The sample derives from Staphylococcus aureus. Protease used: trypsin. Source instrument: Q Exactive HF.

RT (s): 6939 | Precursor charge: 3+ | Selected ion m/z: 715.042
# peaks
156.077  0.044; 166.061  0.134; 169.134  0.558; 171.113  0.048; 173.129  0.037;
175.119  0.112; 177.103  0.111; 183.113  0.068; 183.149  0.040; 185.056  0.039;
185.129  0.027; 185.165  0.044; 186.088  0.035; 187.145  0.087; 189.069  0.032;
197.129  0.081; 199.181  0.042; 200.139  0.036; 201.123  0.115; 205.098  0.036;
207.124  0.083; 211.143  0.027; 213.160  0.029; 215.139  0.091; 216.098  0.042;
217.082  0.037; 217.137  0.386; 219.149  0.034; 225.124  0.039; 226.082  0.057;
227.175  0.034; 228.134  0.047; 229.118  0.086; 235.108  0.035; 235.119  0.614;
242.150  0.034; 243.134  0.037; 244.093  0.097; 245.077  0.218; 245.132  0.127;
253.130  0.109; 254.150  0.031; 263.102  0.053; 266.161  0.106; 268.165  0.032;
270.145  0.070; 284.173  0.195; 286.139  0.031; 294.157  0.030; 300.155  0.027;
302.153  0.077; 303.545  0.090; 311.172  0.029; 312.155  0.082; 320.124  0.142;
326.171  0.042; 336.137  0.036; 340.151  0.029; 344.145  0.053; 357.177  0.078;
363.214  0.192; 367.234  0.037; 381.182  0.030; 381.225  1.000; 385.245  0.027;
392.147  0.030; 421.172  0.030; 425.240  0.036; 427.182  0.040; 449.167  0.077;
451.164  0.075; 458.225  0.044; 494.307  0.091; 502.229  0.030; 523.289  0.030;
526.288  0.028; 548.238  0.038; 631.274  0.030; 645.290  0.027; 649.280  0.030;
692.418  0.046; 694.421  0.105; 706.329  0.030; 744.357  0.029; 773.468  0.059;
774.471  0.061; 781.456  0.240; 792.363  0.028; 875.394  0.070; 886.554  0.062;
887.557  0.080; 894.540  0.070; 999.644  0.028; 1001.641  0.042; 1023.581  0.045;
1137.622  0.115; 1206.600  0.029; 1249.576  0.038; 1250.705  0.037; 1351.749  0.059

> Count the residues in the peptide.
Its length is 19 residues.

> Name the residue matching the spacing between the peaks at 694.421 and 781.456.
The gap is 87.035, which matches serine (S), residue mass 87.032.

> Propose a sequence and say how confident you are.
IMGFDEVTLNEISSLIPHK - secure

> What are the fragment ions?
y2 284.17
y3 381.23
y4 494.31
y6 694.42
y7 781.46
y8 894.54
y9 1023.58
y10 1137.62
y11 1250.71
y12 1351.75
b2 245.13
b3 302.15
b7 792.36
b11 1249.58
y2-H2O 266.16
y3-H2O 363.21
b8-H2O 875.39
a2 217.14
int. GFD 320.12
int. MGF 336.14
int. DEV 344.15
int. LNE 357.18
int. FDE 392.15
int. GFDE 449.17
int. MGFD 451.16
int. TLNE 458.23